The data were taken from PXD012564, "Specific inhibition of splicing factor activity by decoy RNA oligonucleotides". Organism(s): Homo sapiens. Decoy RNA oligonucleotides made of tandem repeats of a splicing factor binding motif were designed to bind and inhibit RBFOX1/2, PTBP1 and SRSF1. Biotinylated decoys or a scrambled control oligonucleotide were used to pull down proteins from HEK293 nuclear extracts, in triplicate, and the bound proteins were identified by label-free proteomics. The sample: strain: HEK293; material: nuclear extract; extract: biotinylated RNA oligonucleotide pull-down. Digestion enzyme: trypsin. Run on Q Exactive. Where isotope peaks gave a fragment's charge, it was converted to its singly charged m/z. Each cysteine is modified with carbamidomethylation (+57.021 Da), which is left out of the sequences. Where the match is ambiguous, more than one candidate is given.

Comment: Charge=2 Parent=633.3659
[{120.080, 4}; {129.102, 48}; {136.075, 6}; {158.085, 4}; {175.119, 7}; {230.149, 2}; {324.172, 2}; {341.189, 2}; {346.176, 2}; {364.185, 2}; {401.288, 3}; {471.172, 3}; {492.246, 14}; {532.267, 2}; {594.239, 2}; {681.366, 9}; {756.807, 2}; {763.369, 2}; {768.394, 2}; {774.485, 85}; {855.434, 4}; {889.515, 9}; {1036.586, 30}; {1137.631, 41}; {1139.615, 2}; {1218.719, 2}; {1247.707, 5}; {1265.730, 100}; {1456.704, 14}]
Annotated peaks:
120.080  imm. F
136.075  imm. Y
175.119  y1+
230.149  b2+
401.288  y3+
492.246  b4+
774.485  y6+
889.515  y7+
1036.586  y8+
1137.631  y9+
1265.730  parent+
Proposed peptide: KTFDPYIIIR (99%)
Chemical formula: C61H96N14O15
Matched intensity: 74%
Cleavages seen: 6 of 9
Stretches of unproven order: P5-I7